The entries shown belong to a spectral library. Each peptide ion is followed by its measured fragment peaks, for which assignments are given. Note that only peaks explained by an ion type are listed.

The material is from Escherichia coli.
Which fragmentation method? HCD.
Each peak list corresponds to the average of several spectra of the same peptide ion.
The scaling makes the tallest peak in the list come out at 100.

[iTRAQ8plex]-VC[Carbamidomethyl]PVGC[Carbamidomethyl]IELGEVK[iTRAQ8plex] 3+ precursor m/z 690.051
<peaks>
1219.609 [17%] [b8+]
977.483 [26%] [b6+]
849.531 [12%] [y5+]
817.447 [14%] [b5+]
760.434 [23%] [b4+]
736.451 [39%] [y4+]
679.427 [9%] [y3+]
661.418 [17%] [y3-H2O+]
564.312 [46%] [b2+]
550.385 [34%] [y2+]
451.317 [100%] [y1+]
404.279 [93%] [b1+]
376.285 [11%] [a1+]
305.211 [44%] [tag ion]
133.044 [22%] [C(cam) immonium]
102.055 [24%] [E immonium]
</peaks>
Certainty: 99%

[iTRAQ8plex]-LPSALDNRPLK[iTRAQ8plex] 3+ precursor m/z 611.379
<peaks>
1414.861 [7%] [y10+]
931.612 [8%] [y5+]
901.533 [7%] [b6+]
707.922 [66%] [y10++]
661.459 [18%] [y3+]
659.400 [9%] [y9++]
466.305 [60%] [y5++]
451.318 [33%] [y1+]
418.296 [100%] [b1+]
390.301 [20%] [a1+]
305.211 [40%] [tag ion]
</peaks>
Certainty: 99%